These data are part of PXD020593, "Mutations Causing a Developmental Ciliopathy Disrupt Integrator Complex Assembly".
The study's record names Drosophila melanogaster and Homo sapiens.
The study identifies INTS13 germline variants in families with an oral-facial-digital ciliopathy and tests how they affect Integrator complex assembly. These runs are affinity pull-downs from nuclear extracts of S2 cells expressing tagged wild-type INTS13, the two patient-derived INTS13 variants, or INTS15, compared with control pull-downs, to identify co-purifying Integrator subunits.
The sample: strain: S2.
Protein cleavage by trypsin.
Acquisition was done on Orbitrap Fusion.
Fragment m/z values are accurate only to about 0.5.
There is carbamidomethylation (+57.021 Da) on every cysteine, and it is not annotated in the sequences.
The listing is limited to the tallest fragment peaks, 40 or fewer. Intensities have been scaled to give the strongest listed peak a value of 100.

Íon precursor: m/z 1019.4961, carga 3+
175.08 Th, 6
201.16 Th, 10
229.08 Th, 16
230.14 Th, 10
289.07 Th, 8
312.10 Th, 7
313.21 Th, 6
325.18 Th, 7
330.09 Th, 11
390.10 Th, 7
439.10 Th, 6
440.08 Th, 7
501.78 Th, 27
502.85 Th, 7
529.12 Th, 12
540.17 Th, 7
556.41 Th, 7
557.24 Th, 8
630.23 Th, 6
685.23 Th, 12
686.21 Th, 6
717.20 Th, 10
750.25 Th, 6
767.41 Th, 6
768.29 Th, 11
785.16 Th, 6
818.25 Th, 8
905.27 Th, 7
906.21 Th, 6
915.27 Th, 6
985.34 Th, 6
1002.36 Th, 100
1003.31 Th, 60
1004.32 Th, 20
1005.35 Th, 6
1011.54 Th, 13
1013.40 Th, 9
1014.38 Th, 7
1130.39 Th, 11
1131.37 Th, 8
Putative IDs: {"DLTQAQQNNPLNNTLNFQPSTSNNINR": "99%"}
Modifications: none
Calculated monoisotopic mass: 3055.4708 Da
Mass error: -1.4 ppm
Bonds covered: 12 of 26
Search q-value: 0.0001
From protein: Gag protein (gag, O96739)
Location: 282-308
Residues whose order the peaks leave open: D1-L2, Q4-A5, N8-F17, N23-I25
Fragment assignments: 1002.36 is y9, 1003.31 is y9 iso1, 501.78 is y9^2, 229.08 is b2, 529.12 is b5, 1130.39 is y10, 330.09 is b3, 717.20 is y6, 289.07 is y2, 818.25 is y7, 1131.37 is y10 iso1, 312.10 is b3-18, 905.27 is y8, 440.08 is b4-18, 785.16 is b7, 175.08 is y1, 630.23 is y5